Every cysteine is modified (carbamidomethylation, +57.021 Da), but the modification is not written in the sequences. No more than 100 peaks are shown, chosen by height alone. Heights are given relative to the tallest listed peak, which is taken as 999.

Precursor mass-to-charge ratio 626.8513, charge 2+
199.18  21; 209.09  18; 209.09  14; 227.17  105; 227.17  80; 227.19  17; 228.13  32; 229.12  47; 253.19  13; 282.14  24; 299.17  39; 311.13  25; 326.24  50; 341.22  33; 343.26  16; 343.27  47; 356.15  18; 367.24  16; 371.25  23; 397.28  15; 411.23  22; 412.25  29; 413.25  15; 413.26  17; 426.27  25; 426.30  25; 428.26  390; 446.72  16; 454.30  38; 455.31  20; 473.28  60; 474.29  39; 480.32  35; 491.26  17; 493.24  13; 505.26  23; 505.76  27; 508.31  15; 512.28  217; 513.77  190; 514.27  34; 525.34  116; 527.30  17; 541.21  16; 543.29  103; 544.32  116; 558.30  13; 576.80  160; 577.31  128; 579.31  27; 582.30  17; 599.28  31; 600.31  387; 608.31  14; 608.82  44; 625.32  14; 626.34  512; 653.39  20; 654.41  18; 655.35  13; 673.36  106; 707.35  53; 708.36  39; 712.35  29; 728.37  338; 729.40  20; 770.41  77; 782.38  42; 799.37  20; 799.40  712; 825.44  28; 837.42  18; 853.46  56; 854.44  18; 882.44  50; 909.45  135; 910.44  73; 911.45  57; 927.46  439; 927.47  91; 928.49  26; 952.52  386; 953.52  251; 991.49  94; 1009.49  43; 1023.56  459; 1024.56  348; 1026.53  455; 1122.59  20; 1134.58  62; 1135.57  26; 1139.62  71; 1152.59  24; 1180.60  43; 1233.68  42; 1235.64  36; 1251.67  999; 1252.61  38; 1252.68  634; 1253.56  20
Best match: LIVQAQGDGPVR (confident, 99%)
Modifications: none; Chemical formula: C54H93N17O17; Calculated monoisotopic mass: 1251.6935 Da; Precursor mass error: -4.4 ppm; Intensity explained: 41%; Residues whose order the peaks leave open: P10-R12
Identified fragments: 799.40: y8+, 1026.53: y10+, 927.46: y9+, 428.26: y4+, 600.31: y6+, 728.37: y7+, 513.77: y10++, 909.45: y9-H2O+, 525.34: b5+, 543.29: y5+, 227.17: b2+, 910.44: y9-NH3+, 1139.62: y11+, 911.45: y9-NH3+ 13C, 326.24: b3+, 1009.49: y10-NH3+, 782.38: y8-NH3+, 299.17: internal VQA, 454.30: b4+, 514.27: y10++ 13C, 341.22: internal IVQ, 228.13: internal VQ, 412.25: internal IVQA, 825.44: b8+, 426.30: a4+, 371.25: y3+, 505.26: y10-NH3++, 411.23: y4-NH3+, 199.18: a2+, 455.31: b4+ 13C, 653.39: b6+, 1122.59: y11-NH3+, 582.30: y6-H2O+, 413.25: internal IVQA 13C, 508.31: b5-NH3+

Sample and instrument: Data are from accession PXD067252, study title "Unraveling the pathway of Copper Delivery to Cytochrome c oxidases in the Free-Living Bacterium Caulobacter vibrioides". Sampled organism(s): Caulobacter vibrioides NA1000. Sample details: strain: NA1000; material: whole cells. Proteins were proteolysed with trypsin. The instrument was timsTOF Pro.